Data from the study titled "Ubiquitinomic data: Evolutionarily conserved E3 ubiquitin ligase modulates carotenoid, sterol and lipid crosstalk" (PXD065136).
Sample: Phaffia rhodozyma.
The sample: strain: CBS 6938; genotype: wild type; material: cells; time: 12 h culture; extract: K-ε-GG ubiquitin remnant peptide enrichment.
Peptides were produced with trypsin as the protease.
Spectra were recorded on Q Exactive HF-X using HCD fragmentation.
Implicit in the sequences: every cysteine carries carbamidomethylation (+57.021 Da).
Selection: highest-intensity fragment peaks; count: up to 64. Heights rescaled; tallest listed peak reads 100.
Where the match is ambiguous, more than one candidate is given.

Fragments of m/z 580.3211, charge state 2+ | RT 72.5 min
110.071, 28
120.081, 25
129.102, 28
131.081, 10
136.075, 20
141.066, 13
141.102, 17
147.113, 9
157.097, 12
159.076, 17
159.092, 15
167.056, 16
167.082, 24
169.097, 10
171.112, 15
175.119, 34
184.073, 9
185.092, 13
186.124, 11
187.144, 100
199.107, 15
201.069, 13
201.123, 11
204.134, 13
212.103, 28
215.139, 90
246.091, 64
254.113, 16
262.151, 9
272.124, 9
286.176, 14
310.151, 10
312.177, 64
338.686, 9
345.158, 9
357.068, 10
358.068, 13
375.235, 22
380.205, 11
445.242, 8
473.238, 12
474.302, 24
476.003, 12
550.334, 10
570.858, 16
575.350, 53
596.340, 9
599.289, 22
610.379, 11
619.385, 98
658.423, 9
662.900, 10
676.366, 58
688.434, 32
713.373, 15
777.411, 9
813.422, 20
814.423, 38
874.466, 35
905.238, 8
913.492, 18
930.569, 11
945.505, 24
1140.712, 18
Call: TLAPTPFLDGK
Match probability: 99%
PTMs: none
Monoisotopic mass: 1158.6285 Da
Mass error: -0.7 ppm
Share of listed intensity explained: 31%
Protein: Peptidyl-prolyl cis-trans isomerase (A0A0F7SHF3)
Location: 107-117
Taxon: Phaffia rhodozyma
Peptide ends: one end was not made by the enzyme
Residues whose order the peaks leave open: T1-L2, P6-D9
Ions assigned:
  120.081 Imm-F
  129.102 y1-18
  147.113 y1
  186.124 y2-18
  187.144 a2
  204.134 y2
  215.139 b2
  286.176 b3
  338.686 y6^2
  380.205 y7-18^2
  473.238 int(PFLD)
  676.366 y6
  777.411 y7
  874.466 y8
  945.505 y9